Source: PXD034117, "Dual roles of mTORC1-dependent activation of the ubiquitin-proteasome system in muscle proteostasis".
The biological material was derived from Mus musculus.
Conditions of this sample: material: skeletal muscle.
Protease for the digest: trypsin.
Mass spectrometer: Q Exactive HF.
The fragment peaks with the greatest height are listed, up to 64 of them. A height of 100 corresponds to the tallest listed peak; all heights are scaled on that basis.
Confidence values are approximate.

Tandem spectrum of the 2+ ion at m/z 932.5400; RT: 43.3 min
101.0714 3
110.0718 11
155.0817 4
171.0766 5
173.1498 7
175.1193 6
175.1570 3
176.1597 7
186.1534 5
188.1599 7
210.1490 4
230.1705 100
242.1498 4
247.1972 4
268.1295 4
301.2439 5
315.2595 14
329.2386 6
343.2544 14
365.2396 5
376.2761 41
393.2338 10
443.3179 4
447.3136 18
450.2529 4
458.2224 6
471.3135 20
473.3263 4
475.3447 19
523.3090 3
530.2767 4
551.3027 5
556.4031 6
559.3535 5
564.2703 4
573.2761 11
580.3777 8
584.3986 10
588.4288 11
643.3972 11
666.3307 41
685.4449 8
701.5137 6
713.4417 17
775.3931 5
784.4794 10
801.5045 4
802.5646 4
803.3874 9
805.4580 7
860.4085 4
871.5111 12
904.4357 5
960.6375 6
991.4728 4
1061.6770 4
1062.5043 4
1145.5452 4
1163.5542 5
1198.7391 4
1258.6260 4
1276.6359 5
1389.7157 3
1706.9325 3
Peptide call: [+229.1629]-YGTDHTSATLIVK[+229.1629]
Probability: 0.99
Calculated mass: 1863.0508 Da; Precursor mass error: +7.9 ppm; Intensity explained: 55%; Measured neutral mass: 1863.065 Da; Residues whose order the peaks leave open: none
Labelled peaks: [(376.2761, "y1 +K[+229.1629]"), (475.3447, "y2 +V"), (588.4288, "y3 +I"), (701.5137, "y4 +L"), (802.5646, "y5 +T"), (960.6375, "y7 +SA"), (1061.6770, "y8 +T"), (1198.7391, "y9 +H"), (393.2338, "b1 +[+229.1629]-Y"), (450.2529, "b2 +G"), (551.3027, "b3 +T"), (666.3307, "b4 +D"), (803.3874, "b5 +H"), (904.4357, "b6 +T"), (991.4728, "b7 +S"), (1062.5043, "b8 +A"), (1163.5542, "b9 +T"), (1276.6359, "b10 +L"), (1389.7157, "b11 +I"), (1145.5452, "b9-H2O"), (573.2761, "b9-H2O(2+)"), (1258.6260, "b10-H2O"), (365.2396, "a1"), (523.3090, "a3"), (775.3931, "a5"), (110.0718, "imm H"), (230.1705, "whole tag")]